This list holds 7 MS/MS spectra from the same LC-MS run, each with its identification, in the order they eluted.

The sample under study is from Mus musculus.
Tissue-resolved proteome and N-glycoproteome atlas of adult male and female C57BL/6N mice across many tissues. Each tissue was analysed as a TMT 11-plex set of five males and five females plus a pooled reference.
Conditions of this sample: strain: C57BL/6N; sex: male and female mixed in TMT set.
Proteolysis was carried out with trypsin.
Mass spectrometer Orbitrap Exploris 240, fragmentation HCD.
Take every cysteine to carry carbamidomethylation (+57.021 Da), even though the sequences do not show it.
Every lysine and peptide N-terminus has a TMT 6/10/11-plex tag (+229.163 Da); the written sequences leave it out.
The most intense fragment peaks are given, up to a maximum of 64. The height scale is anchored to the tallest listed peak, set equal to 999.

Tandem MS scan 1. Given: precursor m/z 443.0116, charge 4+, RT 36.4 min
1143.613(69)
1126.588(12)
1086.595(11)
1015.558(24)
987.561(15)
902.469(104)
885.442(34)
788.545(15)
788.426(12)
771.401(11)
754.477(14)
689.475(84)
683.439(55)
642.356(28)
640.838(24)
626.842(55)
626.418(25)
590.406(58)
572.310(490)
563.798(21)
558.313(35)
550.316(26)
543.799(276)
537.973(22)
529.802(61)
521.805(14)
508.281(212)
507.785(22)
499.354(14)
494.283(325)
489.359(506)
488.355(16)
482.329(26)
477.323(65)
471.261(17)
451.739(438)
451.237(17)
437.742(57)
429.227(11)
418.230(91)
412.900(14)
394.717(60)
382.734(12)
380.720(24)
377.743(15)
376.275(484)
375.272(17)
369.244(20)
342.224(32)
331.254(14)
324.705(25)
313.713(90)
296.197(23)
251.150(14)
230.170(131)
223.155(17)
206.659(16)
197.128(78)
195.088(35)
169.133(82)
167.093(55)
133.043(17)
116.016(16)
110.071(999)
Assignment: RLCENIAGHLK (confidence 99%)
Annotated peaks:
1143.613(69) "b8"
1126.588(12) "b8-NH3"
1086.595(11) "b7"
1015.558(24) "b6"
987.561(15) "a6"
902.469(104) "b5"
885.442(34) "b5-NH3"
788.545(15) "unknown"
788.426(12) "b4"
771.401(11) "b4-NH3"
754.477(14) "y5"
689.475(84) "unknown"
683.439(55) "y4"
642.356(28) "b3-NH3"
640.838(24) "b9^2"
626.842(55) "y9-H2O^2"
626.418(25) "y3"
590.406(58) "unknown"
572.310(490) "b8^2"
563.798(21) "b8-NH3^2"
558.313(35) "unknown"
550.316(26) "unknown"
543.799(276) "b7^2"
537.973(22) "unknown"
529.802(61) "unknown"
521.805(14) "unknown"
508.281(212) "b6^2"
507.785(22) "unknown"
499.354(14) "b2"
494.283(325) "unknown"
489.359(506) "y2"
488.355(16) "unknown"
482.329(26) "b2-NH3"
477.323(65) "unknown"
471.261(17) "unknown"
451.739(438) "b5^2"
451.237(17) "unknown"
437.742(57) "unknown"
429.227(11) "unknown"
418.230(91) "unknown"
412.900(14) "unknown"
394.717(60) "b4^2"
382.734(12) "unknown"
380.720(24) "unknown"
377.743(15) "y5^2"
376.275(484) "y1"
375.272(17) "unknown"
369.244(20) "unknown"
342.224(32) "y4^2"
331.254(14) "unknown"
324.705(25) "unknown"
313.713(90) "y3^2"
296.197(23) "unknown"
251.150(14) "internal HL"
230.170(131) "intact tag"
223.155(17) "internal HL-CO"
206.659(16) "unknown"
197.128(78) "unknown"
195.088(35) "internal GH"
169.133(82) "unknown"
167.093(55) "internal GH-CO"
133.043(17) "imm. C(cam)"
116.016(16) "unknown"
110.071(999) "imm. H"

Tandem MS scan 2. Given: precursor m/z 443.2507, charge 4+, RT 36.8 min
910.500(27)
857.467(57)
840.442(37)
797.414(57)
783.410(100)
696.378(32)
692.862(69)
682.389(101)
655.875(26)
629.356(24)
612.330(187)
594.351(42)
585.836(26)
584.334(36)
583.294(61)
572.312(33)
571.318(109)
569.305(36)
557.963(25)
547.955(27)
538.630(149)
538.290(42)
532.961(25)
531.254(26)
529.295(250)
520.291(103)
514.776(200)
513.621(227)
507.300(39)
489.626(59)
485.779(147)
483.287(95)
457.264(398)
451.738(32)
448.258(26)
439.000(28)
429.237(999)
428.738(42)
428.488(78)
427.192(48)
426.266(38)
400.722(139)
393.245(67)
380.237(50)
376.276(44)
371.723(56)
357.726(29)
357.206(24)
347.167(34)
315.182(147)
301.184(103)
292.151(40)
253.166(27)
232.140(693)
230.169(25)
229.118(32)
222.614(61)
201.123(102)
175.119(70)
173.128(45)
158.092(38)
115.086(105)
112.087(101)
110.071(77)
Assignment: RGGELDISLRPDGR (confidence 99%)
Annotated peaks:
910.500(27) "unknown"
857.467(57) "b6"
840.442(37) "b6-NH3"
797.414(57) "unknown"
783.410(100) "y7-NH3"
696.378(32) "y6-NH3"
692.862(69) "y13^2"
682.389(101) "unknown"
655.875(26) "unknown"
629.356(24) "b4"
612.330(187) "b4-NH3"
594.351(42) "unknown"
585.836(26) "b9^2"
584.334(36) "unknown"
583.294(61) "y5-NH3"
572.312(33) "unknown"
571.318(109) "y10^2"
569.305(36) "unknown"
557.963(25) "unknown"
547.955(27) "unknown"
538.630(149) "unknown"
538.290(42) "unknown"
532.961(25) "unknown"
531.254(26) "unknown"
529.295(250) "b8^2"
520.291(103) "b8-H2O^2"
514.776(200) "y9^2"
513.621(227) "b12^3"
507.300(39) "unknown"
489.626(59) "unknown"
485.779(147) "b7^2"
483.287(95) "b3-NH3"
457.264(398) "y8^2"
451.738(32) "unknown"
448.258(26) "y8-H2O^2"
439.000(28) "unknown"
429.237(999) "b6^2"
428.738(42) "unknown"
428.488(78) "unknown"
427.192(48) "y4-NH3"
426.266(38) "b2-NH3"
400.722(139) "y7^2"
393.245(67) "unknown"
380.237(50) "unknown"
376.276(44) "unknown"
371.723(56) "b5^2"
357.726(29) "unknown"
357.206(24) "y6^2"
347.167(34) "y3"
315.182(147) "b4^2"
301.184(103) "unknown"
292.151(40) "y5-NH3^2"
253.166(27) "unknown"
232.140(693) "y2"
230.169(25) "intact tag"
229.118(32) "internal LD"
222.614(61) "y4^2"
201.123(102) "internal IS"
175.119(70) "y1"
173.128(45) "internal IS-CO"
158.092(38) "y1-NH3"
115.086(105) "unknown"
112.087(101) "imm. R-NH3"
110.071(77) "unknown"

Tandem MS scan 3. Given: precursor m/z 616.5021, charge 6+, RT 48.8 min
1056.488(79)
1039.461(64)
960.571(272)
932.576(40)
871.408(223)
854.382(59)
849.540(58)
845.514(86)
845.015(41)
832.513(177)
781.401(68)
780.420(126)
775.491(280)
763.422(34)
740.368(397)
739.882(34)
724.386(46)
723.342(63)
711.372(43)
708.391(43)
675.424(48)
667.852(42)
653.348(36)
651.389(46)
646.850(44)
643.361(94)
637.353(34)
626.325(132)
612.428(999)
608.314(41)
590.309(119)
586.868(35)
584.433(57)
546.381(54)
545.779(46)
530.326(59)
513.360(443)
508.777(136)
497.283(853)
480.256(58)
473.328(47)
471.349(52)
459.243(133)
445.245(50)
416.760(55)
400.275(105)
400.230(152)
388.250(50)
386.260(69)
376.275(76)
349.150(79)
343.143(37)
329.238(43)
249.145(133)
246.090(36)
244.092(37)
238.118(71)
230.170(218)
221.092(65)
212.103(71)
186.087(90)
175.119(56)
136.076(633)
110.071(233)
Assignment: ALNDHHVYLEGTLLKPNM[+15.9949]VTAGHACTK (confidence 90%)
Annotated peaks:
1056.488(79) "unknown"
1039.461(64) "unknown"
960.571(272) "unknown"
932.576(40) "unknown"
871.408(223) "unknown"
854.382(59) "unknown"
849.540(58) "unknown"
845.514(86) "unknown"
845.015(41) "unknown"
832.513(177) "unknown"
781.401(68) "b12-H2O^2"
780.420(126) "b5"
775.491(280) "unknown"
763.422(34) "unknown"
740.368(397) "unknown"
739.882(34) "b11^2"
724.386(46) "unknown"
723.342(63) "unknown"
711.372(43) "b10^2"
708.391(43) "y4"
675.424(48) "unknown"
667.852(42) "unknown"
653.348(36) "unknown"
651.389(46) "unknown"
646.850(44) "b9^2"
643.361(94) "b4"
637.353(34) "y3"
626.325(132) "unknown"
612.428(999) "unknown"
608.314(41) "unknown"
590.309(119) "b8^2"
586.868(35) "unknown"
584.433(57) "internal LLK"
546.381(54) "unknown"
545.779(46) "unknown"
530.326(59) "unknown"
513.360(443) "unknown"
508.777(136) "b7^2"
497.283(853) "unknown"
480.256(58) "unknown"
473.328(47) "unknown"
471.349(52) "unknown"
459.243(133) "b6^2"
445.245(50) "unknown"
416.760(55) "unknown"
400.275(105) "unknown"
400.230(152) "unknown"
388.250(50) "unknown"
386.260(69) "unknown"
376.275(76) "y1"
349.150(79) "unknown"
343.143(37) "unknown"
329.238(43) "unknown"
249.145(133) "unknown"
246.090(36) "unknown"
244.092(37) "unknown"
238.118(71) "unknown"
230.170(218) "intact tag"
221.092(65) "unknown"
212.103(71) "unknown"
186.087(90) "unknown"
175.119(56) "unknown"
136.076(633) "imm. Y"
110.071(233) "imm. H"

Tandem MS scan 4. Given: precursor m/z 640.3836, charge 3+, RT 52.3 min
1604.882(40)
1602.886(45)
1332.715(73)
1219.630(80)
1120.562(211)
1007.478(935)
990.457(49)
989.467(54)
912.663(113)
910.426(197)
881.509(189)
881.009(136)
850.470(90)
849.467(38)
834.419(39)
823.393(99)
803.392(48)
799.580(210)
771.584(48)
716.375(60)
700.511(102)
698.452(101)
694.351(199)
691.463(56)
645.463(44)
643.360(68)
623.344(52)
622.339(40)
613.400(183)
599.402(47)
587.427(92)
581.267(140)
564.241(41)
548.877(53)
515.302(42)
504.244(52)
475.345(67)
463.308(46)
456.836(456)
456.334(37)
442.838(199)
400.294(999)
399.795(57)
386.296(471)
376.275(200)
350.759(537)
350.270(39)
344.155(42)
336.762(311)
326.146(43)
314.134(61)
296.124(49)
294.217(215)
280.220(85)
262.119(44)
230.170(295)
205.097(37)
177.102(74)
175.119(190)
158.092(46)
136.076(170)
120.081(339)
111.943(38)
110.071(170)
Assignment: KLVIPSELGYGER (confidence 99%)
Annotated peaks:
1604.882(40) "unknown"
1602.886(45) "unknown"
1332.715(73) "y12"
1219.630(80) "y11"
1120.562(211) "y10"
1007.478(935) "y9"
990.457(49) "y9-NH3"
989.467(54) "y9-H2O"
912.663(113) "b4"
910.426(197) "y8"
881.509(189) "unknown"
881.009(136) "unknown"
850.470(90) "unknown"
849.467(38) "unknown"
834.419(39) "unknown"
823.393(99) "y7"
803.392(48) "unknown"
799.580(210) "b3"
771.584(48) "a3"
716.375(60) "unknown"
700.511(102) "b2"
698.452(101) "b9^2"
694.351(199) "y6"
691.463(56) "unknown"
645.463(44) "unknown"
643.360(68) "unknown"
623.344(52) "unknown"
622.339(40) "unknown"
613.400(183) "b7^2"
599.402(47) "unknown"
587.427(92) "b1"
581.267(140) "y5"
564.241(41) "y5-NH3"
548.877(53) "b6^2"
515.302(42) "unknown"
504.244(52) "y9^2"
475.345(67) "unknown"
463.308(46) "unknown"
456.836(456) "b4^2"
456.334(37) "unknown"
442.838(199) "unknown"
400.294(999) "b3^2"
399.795(57) "unknown"
386.296(471) "unknown"
376.275(200) "unknown"
350.759(537) "b2^2"
350.270(39) "unknown"
344.155(42) "y3-NH3"
336.762(311) "unknown"
326.146(43) "unknown"
314.134(61) "internal PSE"
296.124(49) "internal PSE-H2O"
294.217(215) "b1^2"
280.220(85) "unknown"
262.119(44) "unknown"
230.170(295) "intact tag"
205.097(37) "unknown"
177.102(74) "unknown"
175.119(190) "y1"
158.092(46) "y1-NH3"
136.076(170) "imm. Y"
120.081(339) "unknown"
111.943(38) "unknown"
110.071(170) "unknown"

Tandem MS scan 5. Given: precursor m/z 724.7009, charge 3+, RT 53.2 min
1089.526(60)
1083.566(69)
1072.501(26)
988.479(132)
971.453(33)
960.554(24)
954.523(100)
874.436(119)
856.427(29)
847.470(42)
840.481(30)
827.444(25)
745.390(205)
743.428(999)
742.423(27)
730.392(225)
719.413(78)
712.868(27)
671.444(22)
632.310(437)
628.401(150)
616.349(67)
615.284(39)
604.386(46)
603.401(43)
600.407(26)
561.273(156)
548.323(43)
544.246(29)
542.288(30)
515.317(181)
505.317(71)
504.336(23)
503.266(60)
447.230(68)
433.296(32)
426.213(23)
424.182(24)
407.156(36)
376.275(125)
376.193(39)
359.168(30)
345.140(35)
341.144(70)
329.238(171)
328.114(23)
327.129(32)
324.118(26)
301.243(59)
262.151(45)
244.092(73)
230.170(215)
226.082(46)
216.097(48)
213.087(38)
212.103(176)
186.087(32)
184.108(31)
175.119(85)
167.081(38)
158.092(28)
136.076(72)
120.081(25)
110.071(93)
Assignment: VWLDPNETNEIANANSR (confidence 99%)
Annotated peaks:
1089.526(60) "y10"
1083.566(69) "b7"
1072.501(26) "y10-NH3"
988.479(132) "y9"
971.453(33) "y9-NH3"
960.554(24) "unknown"
954.523(100) "b6"
874.436(119) "y8"
856.427(29) "y8-H2O"
847.470(42) "unknown"
840.481(30) "b5"
827.444(25) "unknown"
745.390(205) "y7"
743.428(999) "b4"
742.423(27) "unknown"
730.392(225) "unknown"
719.413(78) "unknown"
712.868(27) "unknown"
671.444(22) "unknown"
632.310(437) "y6"
628.401(150) "b3"
616.349(67) "unknown"
615.284(39) "y6-NH3"
604.386(46) "unknown"
603.401(43) "unknown"
600.407(26) "a3"
561.273(156) "y5"
548.323(43) "unknown"
544.246(29) "y5-NH3"
542.288(30) "unknown"
515.317(181) "b2"
505.317(71) "unknown"
504.336(23) "unknown"
503.266(60) "unknown"
447.230(68) "y4"
433.296(32) "unknown"
426.213(23) "unknown"
424.182(24) "unknown"
407.156(36) "unknown"
376.275(125) "unknown"
376.193(39) "y3"
359.168(30) "y3-NH3"
345.140(35) "internal NET"
341.144(70) "internal PNE"
329.238(171) "b1"
328.114(23) "unknown"
327.129(32) "internal DPN"
324.118(26) "unknown"
301.243(59) "a1"
262.151(45) "y2"
244.092(73) "internal NE"
230.170(215) "intact tag"
226.082(46) "internal NE-H2O"
216.097(48) "internal TN"
213.087(38) "internal DP"
212.103(176) "internal PN"
186.087(32) "internal AN"
184.108(31) "internal PN-CO"
175.119(85) "y1"
167.081(38) "unknown"
158.092(28) "y1-NH3"
136.076(72) "unknown"
120.081(25) "unknown"
110.071(93) "unknown"

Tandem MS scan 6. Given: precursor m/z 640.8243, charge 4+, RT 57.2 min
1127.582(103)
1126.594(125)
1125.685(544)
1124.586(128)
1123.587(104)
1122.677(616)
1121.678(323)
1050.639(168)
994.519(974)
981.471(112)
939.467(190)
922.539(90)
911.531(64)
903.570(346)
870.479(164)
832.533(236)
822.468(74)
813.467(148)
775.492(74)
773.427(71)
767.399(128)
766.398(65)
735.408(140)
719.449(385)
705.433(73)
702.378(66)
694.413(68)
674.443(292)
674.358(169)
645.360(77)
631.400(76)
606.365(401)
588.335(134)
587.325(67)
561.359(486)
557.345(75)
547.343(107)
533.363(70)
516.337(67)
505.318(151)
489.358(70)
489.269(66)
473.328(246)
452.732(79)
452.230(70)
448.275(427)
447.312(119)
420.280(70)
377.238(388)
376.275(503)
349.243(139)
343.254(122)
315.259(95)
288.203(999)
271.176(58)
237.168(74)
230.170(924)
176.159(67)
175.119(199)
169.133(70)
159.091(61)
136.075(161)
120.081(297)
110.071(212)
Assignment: CVGVGESDGSIWNPDGIDPK (confidence 90%)
Annotated peaks:
1127.582(103) "unknown"
1126.594(125) "unknown"
1125.685(544) "unknown"
1124.586(128) "unknown"
1123.587(104) "unknown"
1122.677(616) "unknown"
1121.678(323) "unknown"
1050.639(168) "unknown"
994.519(974) "unknown"
981.471(112) "unknown"
939.467(190) "unknown"
922.539(90) "unknown"
911.531(64) "unknown"
903.570(346) "unknown"
870.479(164) "unknown"
832.533(236) "unknown"
822.468(74) "unknown"
813.467(148) "unknown"
775.492(74) "unknown"
773.427(71) "unknown"
767.399(128) "unknown"
766.398(65) "unknown"
735.408(140) "unknown"
719.449(385) "unknown"
705.433(73) "unknown"
702.378(66) "b5"
694.413(68) "unknown"
674.443(292) "unknown"
674.358(169) "unknown"
645.360(77) "b4"
631.400(76) "unknown"
606.365(401) "unknown"
588.335(134) "unknown"
587.325(67) "unknown"
561.359(486) "unknown"
557.345(75) "unknown"
547.343(107) "unknown"
533.363(70) "unknown"
516.337(67) "unknown"
505.318(151) "unknown"
489.358(70) "unknown"
489.269(66) "b2"
473.328(246) "y2"
452.732(79) "unknown"
452.230(70) "unknown"
448.275(427) "unknown"
447.312(119) "unknown"
420.280(70) "unknown"
377.238(388) "unknown"
376.275(503) "y1"
349.243(139) "unknown"
343.254(122) "unknown"
315.259(95) "unknown"
288.203(999) "unknown"
271.176(58) "unknown"
237.168(74) "y2^2"
230.170(924) "intact tag"
176.159(67) "unknown"
175.119(199) "unknown"
169.133(70) "unknown"
159.091(61) "imm. W"
136.075(161) "unknown"
120.081(297) "unknown"
110.071(212) "unknown"
Likely interfering peptide: MGAVFMDAPVSGGVGAAR, 3+, precursor 641.33. Ions: y1 175.119, y7 587.325, b4 588.335, y8 674.358, b5 735.408, y9 773.427, y10 870.479, b7 981.471

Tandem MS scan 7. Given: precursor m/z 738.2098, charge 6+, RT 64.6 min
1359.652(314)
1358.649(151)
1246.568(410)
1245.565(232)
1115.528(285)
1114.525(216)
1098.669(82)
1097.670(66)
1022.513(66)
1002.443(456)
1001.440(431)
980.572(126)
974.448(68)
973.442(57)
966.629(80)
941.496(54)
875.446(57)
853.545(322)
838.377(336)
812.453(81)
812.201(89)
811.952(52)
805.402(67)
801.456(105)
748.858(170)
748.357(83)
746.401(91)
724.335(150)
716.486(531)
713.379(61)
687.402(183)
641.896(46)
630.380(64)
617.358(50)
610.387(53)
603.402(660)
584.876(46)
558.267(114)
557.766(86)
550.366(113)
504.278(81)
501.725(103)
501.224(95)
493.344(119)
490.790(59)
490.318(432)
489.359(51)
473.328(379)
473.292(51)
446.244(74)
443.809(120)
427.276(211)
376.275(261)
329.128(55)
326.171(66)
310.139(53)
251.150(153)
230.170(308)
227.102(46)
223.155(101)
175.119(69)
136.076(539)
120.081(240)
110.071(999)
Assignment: KTVVVNCNPETVSTDFDECDKLYFEELSLER (confidence 90%)
Annotated peaks:
1359.652(314) "unknown"
1358.649(151) "unknown"
1246.568(410) "unknown"
1245.565(232) "unknown"
1115.528(285) "unknown"
1114.525(216) "unknown"
1098.669(82) "unknown"
1097.670(66) "unknown"
1022.513(66) "y8"
1002.443(456) "unknown"
1001.440(431) "unknown"
980.572(126) "unknown"
974.448(68) "unknown"
973.442(57) "unknown"
966.629(80) "unknown"
941.496(54) "unknown"
875.446(57) "y7"
853.545(322) "unknown"
838.377(336) "unknown"
812.453(81) "unknown"
812.201(89) "unknown"
811.952(52) "unknown"
805.402(67) "unknown"
801.456(105) "unknown"
748.858(170) "unknown"
748.357(83) "unknown"
746.401(91) "y6"
724.335(150) "unknown"
716.486(531) "unknown"
713.379(61) "unknown"
687.402(183) "b8^2"
641.896(46) "unknown"
630.380(64) "b7^2"
617.358(50) "y5"
610.387(53) "unknown"
603.402(660) "unknown"
584.876(46) "unknown"
558.267(114) "unknown"
557.766(86) "unknown"
550.366(113) "b6^2"
504.278(81) "y4"
501.725(103) "unknown"
501.224(95) "unknown"
493.344(119) "b5^2"
490.790(59) "unknown"
490.318(432) "unknown"
489.359(51) "unknown"
473.328(379) "unknown"
473.292(51) "unknown"
446.244(74) "unknown"
443.809(120) "b4^2"
427.276(211) "unknown"
376.275(261) "unknown"
329.128(55) "unknown"
326.171(66) "unknown"
310.139(53) "unknown"
251.150(153) "unknown"
230.170(308) "intact tag"
227.102(46) "unknown"
223.155(101) "unknown"
175.119(69) "y1"
136.076(539) "imm. Y"
120.081(240) "imm. F"
110.071(999) "unknown"
Likely interfering peptide: TDYDNYIMIHLINK, 3+, precursor 737.73. Ions: y1 376.275, b2 446.244, y2 490.318, y3 603.402, y4 716.486, b4 724.335, b5 838.377, y5 853.545, y6 966.629, b6 1001.440, y7 1097.670, b7 1114.525, b8 1245.565, b9 1358.649